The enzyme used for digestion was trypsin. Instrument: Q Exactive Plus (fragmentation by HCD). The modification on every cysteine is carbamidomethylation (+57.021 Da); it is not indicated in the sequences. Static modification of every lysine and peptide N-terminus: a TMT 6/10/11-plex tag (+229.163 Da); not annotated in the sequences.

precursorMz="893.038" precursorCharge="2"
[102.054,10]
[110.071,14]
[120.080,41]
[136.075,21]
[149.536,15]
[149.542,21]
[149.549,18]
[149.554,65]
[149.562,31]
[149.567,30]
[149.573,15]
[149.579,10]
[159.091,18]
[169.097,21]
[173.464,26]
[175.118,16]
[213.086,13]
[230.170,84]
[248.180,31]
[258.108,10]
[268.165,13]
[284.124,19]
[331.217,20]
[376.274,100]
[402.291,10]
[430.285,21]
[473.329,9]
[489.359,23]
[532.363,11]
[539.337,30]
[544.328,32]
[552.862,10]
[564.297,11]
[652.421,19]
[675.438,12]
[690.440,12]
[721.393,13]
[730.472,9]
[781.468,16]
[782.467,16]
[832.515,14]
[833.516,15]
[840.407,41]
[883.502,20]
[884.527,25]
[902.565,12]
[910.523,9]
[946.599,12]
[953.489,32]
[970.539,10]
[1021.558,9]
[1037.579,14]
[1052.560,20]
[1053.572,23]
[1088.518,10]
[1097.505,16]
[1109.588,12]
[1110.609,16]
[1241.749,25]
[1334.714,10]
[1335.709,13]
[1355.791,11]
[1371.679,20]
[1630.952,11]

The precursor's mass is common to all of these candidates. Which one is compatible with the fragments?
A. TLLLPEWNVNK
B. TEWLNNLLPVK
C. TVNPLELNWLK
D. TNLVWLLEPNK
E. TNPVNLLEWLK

C
Looking at matched b and y ions, we get 2 for A, 2 for B, 10 for C, 2 for D and 4 for E.

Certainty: 99%
Annotated peaks: 102.054 = Imm-E, 159.091 = Imm-W, 230.170 = tag ion, 331.217 = b1, 376.274 = y1, 402.291 = a2, 430.285 = b2, 489.359 = y2, 544.328 = b3, 675.438 = y3, 883.502 = b6, 884.527 = precursor-NH3++, 902.565 = y5, 1241.749 = y8, 1355.791 = y9